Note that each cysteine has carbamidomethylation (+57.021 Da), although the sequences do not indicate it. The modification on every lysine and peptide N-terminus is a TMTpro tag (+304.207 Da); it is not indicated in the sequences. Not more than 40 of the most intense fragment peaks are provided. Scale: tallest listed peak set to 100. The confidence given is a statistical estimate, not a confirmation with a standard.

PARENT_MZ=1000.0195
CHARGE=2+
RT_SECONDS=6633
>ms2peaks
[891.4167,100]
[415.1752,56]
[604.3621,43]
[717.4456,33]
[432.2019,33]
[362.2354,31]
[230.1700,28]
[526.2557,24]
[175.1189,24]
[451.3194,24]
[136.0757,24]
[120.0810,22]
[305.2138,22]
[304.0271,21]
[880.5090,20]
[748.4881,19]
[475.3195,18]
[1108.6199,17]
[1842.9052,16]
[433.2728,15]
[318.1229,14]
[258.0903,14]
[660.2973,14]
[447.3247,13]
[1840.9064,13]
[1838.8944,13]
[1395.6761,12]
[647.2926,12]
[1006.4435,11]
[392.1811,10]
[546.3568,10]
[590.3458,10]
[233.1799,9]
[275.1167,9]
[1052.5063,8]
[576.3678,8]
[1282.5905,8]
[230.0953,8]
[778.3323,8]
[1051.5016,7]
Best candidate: GLELYLDLMSQPCR
Confidence: very strong, 99%
Formula: C81[13C]7H144N20[15N]2O26S2
Theoretical neutral mass: 1998.0239 Da
Error: +0.3 ppm
Explained intensity: 67%
Backbone bonds with an ion: 11 of 13
Identified fragments: y(1) = 175.1189; y(3) = 432.2019; y(5) = 647.2926; y(6) = 778.3323; y(7) = 891.4167; y(8) = 1006.4435; y(10) = 1282.5905; y(11) = 1395.6761; b(1) = 362.2354; b(2) = 475.3195; b(3) = 604.3621; b(4) = 717.4456; b(5) = 880.5090; b(7) = 1108.6199; y(2)-NH3 = 318.1229; y(3)-NH3 = 415.1752; a(2) = 447.3247; a(3) = 576.3678; internal-PC-CO = 230.0953; internal-PC = 258.0903; internal-YLD = 392.1811; immonium Y = 136.0757; intact tag = 305.2138

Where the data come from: Species: Rattus norvegicus. Sample conditions: strain: Wistar (RjHan:WI), male; material: liver; fraction: 1. Digestion: trypsin. The peptide ions were fragmented by HCD; the mass spectrometer was Q Exactive HF.